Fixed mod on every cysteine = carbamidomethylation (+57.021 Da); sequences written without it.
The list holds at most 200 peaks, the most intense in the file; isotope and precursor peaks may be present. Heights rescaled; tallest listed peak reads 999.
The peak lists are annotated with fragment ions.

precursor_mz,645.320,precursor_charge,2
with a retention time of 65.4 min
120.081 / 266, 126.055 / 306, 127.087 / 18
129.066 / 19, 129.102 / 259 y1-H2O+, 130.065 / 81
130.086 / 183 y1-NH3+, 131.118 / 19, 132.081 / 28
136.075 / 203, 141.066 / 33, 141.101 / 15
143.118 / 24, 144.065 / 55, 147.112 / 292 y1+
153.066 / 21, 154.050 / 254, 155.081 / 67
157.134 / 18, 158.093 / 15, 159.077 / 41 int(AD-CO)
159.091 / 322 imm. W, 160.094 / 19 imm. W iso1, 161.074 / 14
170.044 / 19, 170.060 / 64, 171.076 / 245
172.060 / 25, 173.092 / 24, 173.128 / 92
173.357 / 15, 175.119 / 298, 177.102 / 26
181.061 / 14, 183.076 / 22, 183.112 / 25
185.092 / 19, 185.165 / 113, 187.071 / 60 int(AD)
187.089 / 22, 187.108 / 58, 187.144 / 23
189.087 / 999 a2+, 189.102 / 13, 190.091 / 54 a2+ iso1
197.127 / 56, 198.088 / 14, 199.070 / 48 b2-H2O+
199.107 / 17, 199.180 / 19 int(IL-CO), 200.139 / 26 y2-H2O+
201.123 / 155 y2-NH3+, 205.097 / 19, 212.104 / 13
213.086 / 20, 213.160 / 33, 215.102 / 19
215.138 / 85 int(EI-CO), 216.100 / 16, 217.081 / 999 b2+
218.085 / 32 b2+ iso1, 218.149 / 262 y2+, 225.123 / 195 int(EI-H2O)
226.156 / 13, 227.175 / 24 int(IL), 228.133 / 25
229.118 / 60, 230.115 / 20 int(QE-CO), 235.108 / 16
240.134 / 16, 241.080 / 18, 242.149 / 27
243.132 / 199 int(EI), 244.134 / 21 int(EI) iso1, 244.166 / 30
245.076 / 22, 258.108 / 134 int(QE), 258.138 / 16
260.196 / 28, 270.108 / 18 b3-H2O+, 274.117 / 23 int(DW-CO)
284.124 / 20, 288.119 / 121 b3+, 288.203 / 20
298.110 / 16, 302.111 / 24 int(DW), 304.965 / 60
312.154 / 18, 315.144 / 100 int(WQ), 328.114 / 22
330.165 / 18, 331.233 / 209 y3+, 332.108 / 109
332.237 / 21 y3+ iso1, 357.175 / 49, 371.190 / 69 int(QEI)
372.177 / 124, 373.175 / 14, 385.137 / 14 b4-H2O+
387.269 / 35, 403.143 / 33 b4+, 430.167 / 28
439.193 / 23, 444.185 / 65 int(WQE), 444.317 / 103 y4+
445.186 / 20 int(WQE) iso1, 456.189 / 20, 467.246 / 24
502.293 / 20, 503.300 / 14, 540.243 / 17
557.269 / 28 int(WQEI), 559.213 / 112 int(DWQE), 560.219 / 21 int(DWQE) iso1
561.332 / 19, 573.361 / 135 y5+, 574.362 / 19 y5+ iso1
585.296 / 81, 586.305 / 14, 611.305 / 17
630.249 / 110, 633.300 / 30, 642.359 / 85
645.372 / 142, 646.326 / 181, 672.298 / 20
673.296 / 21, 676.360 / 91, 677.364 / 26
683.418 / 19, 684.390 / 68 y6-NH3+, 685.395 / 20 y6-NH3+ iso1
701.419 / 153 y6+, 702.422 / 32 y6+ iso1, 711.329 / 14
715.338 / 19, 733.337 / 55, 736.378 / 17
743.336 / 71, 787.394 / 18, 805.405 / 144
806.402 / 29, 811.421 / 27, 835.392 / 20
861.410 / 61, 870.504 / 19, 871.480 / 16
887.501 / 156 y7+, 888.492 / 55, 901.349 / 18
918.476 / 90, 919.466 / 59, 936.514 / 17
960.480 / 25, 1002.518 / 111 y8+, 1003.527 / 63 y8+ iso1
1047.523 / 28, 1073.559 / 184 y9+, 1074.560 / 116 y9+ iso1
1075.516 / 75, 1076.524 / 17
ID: SEADWQEILAK
Confidence in the match: firm, 99%
Modifications: none; Calculated monoisotopic mass: 1288.6299 Da; Intensity explained: 54%; Cleavages seen: 9 of 10; Protein's organism: Mus musculus; Stretches of unproven order: S1-E2

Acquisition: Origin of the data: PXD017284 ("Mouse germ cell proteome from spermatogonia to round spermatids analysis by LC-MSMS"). Species: Mus musculus. The sample: material: male germ cells; time: round spermatids; fraction: fraction 1. Protease: trypsin. Mass spectrometer: Q Exactive HF. Fragmentation method: HCD.